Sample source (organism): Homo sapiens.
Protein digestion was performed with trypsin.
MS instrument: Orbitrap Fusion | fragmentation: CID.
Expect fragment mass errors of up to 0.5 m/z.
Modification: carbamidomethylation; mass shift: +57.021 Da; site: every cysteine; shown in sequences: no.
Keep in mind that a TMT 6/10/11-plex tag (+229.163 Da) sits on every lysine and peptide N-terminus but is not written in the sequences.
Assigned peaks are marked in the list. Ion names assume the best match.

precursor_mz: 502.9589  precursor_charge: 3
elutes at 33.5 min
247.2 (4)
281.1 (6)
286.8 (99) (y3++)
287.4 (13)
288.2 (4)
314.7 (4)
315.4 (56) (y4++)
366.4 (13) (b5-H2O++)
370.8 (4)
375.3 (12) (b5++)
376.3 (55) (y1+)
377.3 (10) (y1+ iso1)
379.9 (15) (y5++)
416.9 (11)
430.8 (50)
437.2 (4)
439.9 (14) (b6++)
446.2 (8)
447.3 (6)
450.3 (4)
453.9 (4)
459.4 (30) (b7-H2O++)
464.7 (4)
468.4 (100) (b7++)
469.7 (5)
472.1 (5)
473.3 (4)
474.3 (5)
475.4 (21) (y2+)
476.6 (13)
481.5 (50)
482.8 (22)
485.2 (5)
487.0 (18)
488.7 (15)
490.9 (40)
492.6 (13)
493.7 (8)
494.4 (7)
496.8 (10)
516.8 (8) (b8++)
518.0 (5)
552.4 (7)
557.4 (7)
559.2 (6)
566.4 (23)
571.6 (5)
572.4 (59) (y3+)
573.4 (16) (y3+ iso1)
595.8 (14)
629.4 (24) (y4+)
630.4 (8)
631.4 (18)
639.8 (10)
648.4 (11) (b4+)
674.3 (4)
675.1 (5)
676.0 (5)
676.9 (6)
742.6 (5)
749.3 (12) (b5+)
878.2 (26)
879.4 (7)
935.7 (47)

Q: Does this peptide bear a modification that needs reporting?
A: Yes, it carries oxidation on M1.

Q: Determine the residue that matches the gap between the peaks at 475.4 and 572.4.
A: Observed difference: 97.0. Matching residue: proline (P). Residue mass: 97.1.

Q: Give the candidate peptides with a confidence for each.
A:
* M(ox)ISATEGPVK: very high

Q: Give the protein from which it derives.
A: MTOR-associated protein MEAK7 (MEAK7, Q6P9B6), residues 113 to 122.